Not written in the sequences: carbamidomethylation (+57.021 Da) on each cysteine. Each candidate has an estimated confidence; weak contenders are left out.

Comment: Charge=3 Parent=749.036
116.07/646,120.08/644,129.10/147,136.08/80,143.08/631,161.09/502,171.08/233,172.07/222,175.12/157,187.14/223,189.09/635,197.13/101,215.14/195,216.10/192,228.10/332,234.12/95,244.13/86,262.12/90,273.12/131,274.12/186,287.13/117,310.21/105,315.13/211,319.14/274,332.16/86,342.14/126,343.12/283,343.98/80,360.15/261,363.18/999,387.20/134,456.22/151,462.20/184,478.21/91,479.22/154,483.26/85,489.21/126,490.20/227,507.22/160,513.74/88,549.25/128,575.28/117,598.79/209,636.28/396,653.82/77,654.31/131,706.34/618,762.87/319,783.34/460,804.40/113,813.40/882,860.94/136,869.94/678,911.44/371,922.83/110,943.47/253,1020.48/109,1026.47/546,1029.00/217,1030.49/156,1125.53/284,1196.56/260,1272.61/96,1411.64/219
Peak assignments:
175.12	y1
363.18	y3
478.21	y4
549.25	y5
636.28	y6
783.34	y7
911.44	y8
456.22	y8^2
1026.47	y9
513.74	y9^2
1125.53	y10
1196.56	y11
598.79	y11^2
706.34	y13^2
762.87	y14^2
813.40	y15^2
869.94	y16^2
943.47	y17^2
1029.00	y19^2
189.09	b2
360.15	b4
507.22	b5
653.82	y12-H2O^2
654.31	y12-NH3^2
804.40	y15-H2O^2
860.94	y16-H2O^2
1020.48	y19-NH3^2
171.08	b2-H2O
228.10	b3-H2O
342.14	b4-H2O
343.12	b4-NH3
489.21	b5-H2O
490.20	b5-NH3
161.09	a2
332.16	a4
172.07	int(GN)
187.14	int(LT-CO)
197.13	int(LT-H2O)
215.14	int(LT)
216.10	int(SQ)
234.12	int(NF-CO)
244.13	int(DK)
262.12	int(NF)
273.12	int(TGN)
287.13	int(SQA)
319.14	int(GNF)
120.08	imm(F)
ID: STGNFLTLSQAVDKFSADGMR
Estimated confidence: 99%
Modified residues: none
Calculated monoisotopic mass: 2244.0845 Da
Matched intensity: 80%
Backbone bonds with an ion: 16 of 20
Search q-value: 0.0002
Observed mass: 2244.086 Da

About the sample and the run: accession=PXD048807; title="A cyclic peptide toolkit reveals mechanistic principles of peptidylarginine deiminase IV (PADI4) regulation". Origin (species): Mus musculus. The sample: strain: E14 mouse embryonic stem cells; material: cell lysate; genotype: stable expression of human PADI4; extract: cyclic peptide pull-down. Proteins were digested with trypsin. MS instrument: Q Exactive | fragmentation: HCD.